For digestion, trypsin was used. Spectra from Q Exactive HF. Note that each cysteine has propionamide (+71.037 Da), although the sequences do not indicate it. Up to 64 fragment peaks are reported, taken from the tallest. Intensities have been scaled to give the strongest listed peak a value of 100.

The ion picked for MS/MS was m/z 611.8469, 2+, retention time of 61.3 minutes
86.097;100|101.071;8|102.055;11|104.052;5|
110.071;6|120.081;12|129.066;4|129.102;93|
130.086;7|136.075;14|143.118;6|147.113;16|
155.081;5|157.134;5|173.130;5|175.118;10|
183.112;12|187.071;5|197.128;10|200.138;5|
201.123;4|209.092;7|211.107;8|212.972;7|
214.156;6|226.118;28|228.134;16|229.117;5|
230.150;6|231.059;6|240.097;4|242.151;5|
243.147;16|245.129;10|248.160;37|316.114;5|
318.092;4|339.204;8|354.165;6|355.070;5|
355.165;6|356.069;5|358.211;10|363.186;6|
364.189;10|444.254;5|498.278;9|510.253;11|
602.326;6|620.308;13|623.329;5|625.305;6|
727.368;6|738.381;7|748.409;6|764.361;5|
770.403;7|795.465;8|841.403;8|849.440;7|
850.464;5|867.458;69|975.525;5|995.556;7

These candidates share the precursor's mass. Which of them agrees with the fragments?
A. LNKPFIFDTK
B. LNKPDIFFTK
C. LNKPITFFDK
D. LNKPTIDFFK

A: LNKPFIFDTK.

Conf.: 99%
Interpreted peaks: {"imm(L/I)": 86.10, "imm(F)": 120.08, "y1-H2O": 129.10, "y1-NH3": 130.09, "y1": 147.11, "a2": 200.14, "b2-NH3": 211.11, "b2": 228.13, "y2-H2O": 230.15, "PF internal": 245.13, "y2": 248.16, "b3-NH3": 339.20, "PFI internal": 358.21, "y3": 363.19, "y8++": 498.28, "y4": 510.25, "PFIFD internal": 620.31, "y5": 623.33, "y6": 770.40, "y7-H2O": 849.44, "y7": 867.46, "b8": 975.53, "y8": 995.56}